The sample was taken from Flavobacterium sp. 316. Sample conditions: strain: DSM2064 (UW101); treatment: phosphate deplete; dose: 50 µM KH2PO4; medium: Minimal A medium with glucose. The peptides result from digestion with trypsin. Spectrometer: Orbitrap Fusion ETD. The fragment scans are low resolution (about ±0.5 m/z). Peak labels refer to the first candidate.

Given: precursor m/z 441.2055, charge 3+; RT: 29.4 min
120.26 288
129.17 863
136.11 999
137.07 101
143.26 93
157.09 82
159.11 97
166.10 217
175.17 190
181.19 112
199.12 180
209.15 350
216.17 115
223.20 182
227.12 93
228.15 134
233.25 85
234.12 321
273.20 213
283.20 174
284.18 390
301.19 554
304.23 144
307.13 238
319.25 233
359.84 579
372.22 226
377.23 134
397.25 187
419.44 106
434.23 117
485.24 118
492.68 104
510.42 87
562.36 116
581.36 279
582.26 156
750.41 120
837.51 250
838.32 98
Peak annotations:
* 319.25 = y(3)
* 434.23 = y(4)
* 562.36 = y(5)
* 750.41 = y(7)
* 837.51 = y(8)
* 419.44 = y(8)^2
* 492.68 = y(9)^2
* 485.24 = b(4)
* 301.19 = y(3)-18
* 157.09 = b(2)-18 or y(1)-18
* 175.17 = y(1) or b(2)
* 120.26 = imm. F
* 136.11 = imm. Y
* 838.32 = y(8) iso1
Sequence: SSYFSSTKDGSR
Match probability: 99%
Could also be: -
PTMs: none; Formula: C55H84N16O22; Theoretical neutral mass: 1320.5946 Da; Share of listed intensity explained: 37%; Backbone bonds with an ion: 6 of 11; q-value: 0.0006; Measured neutral mass: 1320.595 Da; Residues the ladder does not order: S1-Y3, S6-T7, G10-R12